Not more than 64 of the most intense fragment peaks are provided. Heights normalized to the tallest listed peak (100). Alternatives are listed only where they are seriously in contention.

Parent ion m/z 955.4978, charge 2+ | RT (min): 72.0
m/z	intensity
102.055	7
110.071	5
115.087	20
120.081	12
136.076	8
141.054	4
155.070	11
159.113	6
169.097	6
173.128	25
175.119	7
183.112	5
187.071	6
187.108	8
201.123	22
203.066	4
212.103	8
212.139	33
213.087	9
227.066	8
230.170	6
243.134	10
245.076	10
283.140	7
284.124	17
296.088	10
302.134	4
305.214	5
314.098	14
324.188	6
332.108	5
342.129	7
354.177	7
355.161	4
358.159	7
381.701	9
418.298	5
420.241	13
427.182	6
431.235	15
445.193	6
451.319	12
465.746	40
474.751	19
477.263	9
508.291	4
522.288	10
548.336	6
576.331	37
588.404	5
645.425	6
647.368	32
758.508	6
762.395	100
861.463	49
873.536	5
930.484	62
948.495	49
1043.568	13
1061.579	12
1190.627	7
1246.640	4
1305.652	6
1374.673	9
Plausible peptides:
* [+304.2071]-DGVADVSIEDSVISLS, 99%
Formula: C75[13C]7H137N17[15N]2O32
Mass error: -2.2 ppm
From protein: Superoxide dismutase [Cu-Zn] (SOD1, P00441)
Protein positions: 93-108
Specificity: one end was not made by the enzyme
Labelled peaks: 102.055 is immonium E | 159.113 is internal-VS-CO | 169.097 is internal-VS-H2O | 187.071 is internal-AD | 187.108 is internal-VS | 201.123 is y2-H2O | 203.066 is internal-DS | 227.066 is internal-ED-H2O | 243.134 is internal-IE | 245.076 is internal-ED | 284.124 is internal-DVS-H2O | 302.134 is internal-DVS | 305.214 is whole tag | 314.098 is internal-EDS-H2O | 332.108 is internal-EDS | 358.159 is internal-IED | 420.241 is b1 | 445.193 is internal-SIED | 477.263 is b2 | 548.336 is a3 | 576.331 is b3 | 647.368 is b4 | 762.395 is b5 | 861.463 is b6 | 930.484 is b7-H2O | 948.495 is b7 | 1043.568 is b8-H2O | 1061.579 is b8 | 1190.627 is b9 | 1305.652 is b10 | 1374.673 is b11-H2O

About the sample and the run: The biological source of the sample is Homo sapiens. The sample: strain: HEK293; material: cells; fraction: 2. Enzymatic digestion was performed using trypsin. Peptides were fragmented with HCD and the spectra were recorded on Q Exactive.